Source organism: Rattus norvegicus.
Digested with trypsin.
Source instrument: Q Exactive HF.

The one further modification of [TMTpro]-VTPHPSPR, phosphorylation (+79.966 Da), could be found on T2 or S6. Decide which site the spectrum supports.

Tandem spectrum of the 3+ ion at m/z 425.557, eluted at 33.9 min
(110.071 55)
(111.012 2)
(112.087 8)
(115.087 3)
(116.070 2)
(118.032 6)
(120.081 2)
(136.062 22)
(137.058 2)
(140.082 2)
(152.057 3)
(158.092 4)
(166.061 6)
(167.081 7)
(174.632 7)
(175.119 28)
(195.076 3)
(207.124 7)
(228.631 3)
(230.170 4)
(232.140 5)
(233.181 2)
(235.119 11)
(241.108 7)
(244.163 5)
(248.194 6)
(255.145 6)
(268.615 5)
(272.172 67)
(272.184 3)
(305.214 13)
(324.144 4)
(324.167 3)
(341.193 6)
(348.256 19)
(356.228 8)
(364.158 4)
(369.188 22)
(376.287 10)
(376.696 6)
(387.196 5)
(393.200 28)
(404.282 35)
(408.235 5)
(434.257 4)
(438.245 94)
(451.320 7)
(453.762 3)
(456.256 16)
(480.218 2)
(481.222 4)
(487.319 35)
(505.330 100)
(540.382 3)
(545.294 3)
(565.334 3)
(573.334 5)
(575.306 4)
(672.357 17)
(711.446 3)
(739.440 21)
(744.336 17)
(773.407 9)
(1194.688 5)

The modification is located at S6, i.e. [TMTpro]-VTPHPS[Phospho]PR. ion(s): y4++ at 268.615, b2 at 505.330 and b4 at 739.440 | fits: S6 | does not fit: T2.

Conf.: 99%
Marked peaks: 175.12 y1 | 272.17 y2 | 268.62 y4++ | 404.28 b1 | 505.33 b2 | 739.44 b4 | 158.09 y1-NH3 | 255.15 y2-NH3 | 341.19 y3-H3PO4 | 438.25 y4-H3PO4 | 575.31 y5-H3PO4 | 672.36 y6-H3PO4 | 773.41 y7-H3PO4 | 487.32 b2-H2O | 376.29 a1 | 711.45 a4 | 207.12 PH-CO internal | 235.12 PH internal | 110.07 imm H | 112.09 imm R-NH3 | 305.21 cleaved tag